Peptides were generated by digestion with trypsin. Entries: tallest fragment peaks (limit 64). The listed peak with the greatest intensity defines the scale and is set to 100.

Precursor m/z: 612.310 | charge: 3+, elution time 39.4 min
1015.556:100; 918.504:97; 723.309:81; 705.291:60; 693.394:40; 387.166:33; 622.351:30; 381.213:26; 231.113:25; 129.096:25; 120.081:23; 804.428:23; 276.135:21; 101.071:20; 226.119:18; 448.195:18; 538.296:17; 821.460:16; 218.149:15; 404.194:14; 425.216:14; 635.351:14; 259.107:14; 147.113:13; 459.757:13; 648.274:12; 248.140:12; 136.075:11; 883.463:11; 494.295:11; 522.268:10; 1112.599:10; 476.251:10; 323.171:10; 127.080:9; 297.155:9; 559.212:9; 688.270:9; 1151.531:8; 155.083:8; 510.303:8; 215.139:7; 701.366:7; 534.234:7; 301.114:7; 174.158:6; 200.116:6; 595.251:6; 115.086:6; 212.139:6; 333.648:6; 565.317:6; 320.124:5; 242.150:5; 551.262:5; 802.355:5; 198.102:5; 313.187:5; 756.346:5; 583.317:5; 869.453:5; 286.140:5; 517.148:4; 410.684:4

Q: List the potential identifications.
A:
- QFQFDGPPPQAGAIYAK (prob. 0.99)

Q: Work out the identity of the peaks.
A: 1015.556 (y10) | 918.504 (y9) | 723.309 (b6) | 705.291 (b6-H2O) | 693.394 (y7) | 387.166 (b3-NH3) | 622.351 (y6) | 381.213 (y3) | 120.081 (imm(F)) | 804.428 (y8-NH3) | 276.135 (b2) | 101.071 (a1) | 226.119 (internal-PQ) | 538.296 (internal-PQAGAI) | 821.460 (y8) | 218.149 (y2) | 404.194 (b3) | 425.216 (internal-PQAGA) | 259.107 (b2-NH3) | 147.113 (y1) | 459.757 (y9++) | 648.274 (b5-H2O) | 248.140 (a2) | 136.075 (imm(Y)) | 494.295 (y4) | 522.268 (internal-PPQAGA) | 1112.599 (y11) | 323.171 (internal-PPQ) | 297.155 (internal-PQA) | 155.083 (internal-GP) | 534.234 (b4-NH3) | 320.124 (internal-FDG) | 242.150 (internal-GAI) | 551.262 (b4) | 802.355 (b7-H2O) | 313.187 (internal-AGAI)

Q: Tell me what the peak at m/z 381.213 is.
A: The ion y3 accounts for m/z 381.213: the last 3 residues (YAK), charge 1+.